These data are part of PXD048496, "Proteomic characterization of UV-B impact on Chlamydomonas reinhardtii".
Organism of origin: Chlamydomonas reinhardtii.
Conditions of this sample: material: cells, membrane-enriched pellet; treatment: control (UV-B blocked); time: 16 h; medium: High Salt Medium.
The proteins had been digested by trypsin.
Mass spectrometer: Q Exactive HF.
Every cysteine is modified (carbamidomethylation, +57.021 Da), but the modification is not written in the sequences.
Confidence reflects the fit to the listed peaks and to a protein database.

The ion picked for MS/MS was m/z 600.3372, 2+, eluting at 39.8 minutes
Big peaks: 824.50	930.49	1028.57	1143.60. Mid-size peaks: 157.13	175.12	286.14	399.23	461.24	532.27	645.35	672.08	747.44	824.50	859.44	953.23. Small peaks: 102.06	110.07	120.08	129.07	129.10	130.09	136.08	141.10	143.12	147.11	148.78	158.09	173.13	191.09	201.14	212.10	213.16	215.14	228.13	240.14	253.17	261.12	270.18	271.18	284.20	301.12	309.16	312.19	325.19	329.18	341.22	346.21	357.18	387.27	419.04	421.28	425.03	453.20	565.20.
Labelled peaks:
mz,ion
147.11,y1
346.21,y3
461.24,y4
532.27,y5
645.35,y6
930.49,y9
270.18,b3
341.22,b4
129.10,y1-H2O
130.09,y1-NH3
329.18,y3-NH3
143.12,a2
284.20,int(LVA)
286.14,int(VAD)
399.23,int(LVAD)
Peptide call: GLVADVIADQAK
ID confidence: 0.99
Mods: none
Elemental formula: C52H90N14O18
Theoretical neutral mass: 1198.6558 Da
Precursor error: +3.4 ppm
Matched intensity: 31%
Taxon: Chlamydomonas reinhardtii